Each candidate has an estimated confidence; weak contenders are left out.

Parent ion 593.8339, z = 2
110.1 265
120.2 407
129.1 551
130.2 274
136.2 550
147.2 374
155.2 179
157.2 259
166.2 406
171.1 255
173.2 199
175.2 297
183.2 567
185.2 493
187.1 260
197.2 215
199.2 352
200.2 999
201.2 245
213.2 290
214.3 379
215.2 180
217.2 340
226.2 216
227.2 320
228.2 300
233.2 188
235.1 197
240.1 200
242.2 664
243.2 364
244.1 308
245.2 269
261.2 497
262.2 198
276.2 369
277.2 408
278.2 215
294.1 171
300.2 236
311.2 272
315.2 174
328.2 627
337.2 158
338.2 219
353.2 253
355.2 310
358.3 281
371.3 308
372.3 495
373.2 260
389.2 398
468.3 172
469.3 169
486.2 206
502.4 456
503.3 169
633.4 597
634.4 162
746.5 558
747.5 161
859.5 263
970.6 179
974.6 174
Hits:
1. AQQLIMLQNK (very high, 99%)
Mods: none; Chemical formula: C51H91N15O15S; Mass error: -0.6 ppm; Explained intensity: 36%; Backbone bonds with an ion: 8 of 9; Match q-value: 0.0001; Organism: Apis mellifera; Precursor neutral mass: 1185.653 Da; Order taken from the database: A1-Q2
Peak identities:
ion	m/z
y1-H2O	129.1
y1	147.2
b2-NH3	183.2
b2	200.2
y2	261.2
a3	300.2
b3-NH3	311.2
b3	328.2
y3-H2O	371.3
y3	389.2
y4	502.4
y4 isotope	503.3
y5	633.4
y5 isotope	634.4
y6	746.5
y6 isotope	747.5
y7	859.5
y8-NH3	970.6

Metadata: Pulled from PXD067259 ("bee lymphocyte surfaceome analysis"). Organism of origin: Apis mellifera. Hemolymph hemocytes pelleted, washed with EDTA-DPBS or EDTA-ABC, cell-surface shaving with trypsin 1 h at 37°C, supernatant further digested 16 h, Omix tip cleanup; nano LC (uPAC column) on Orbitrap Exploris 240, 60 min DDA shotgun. The sample: material: hemocytes; extract: cell-surface tryptic shaving peptides. Peptides were produced with trypsin as the protease. Spectra from Orbitrap Exploris 240, fragmentation method HCD. The fragment scans are low resolution (about ±0.5 m/z).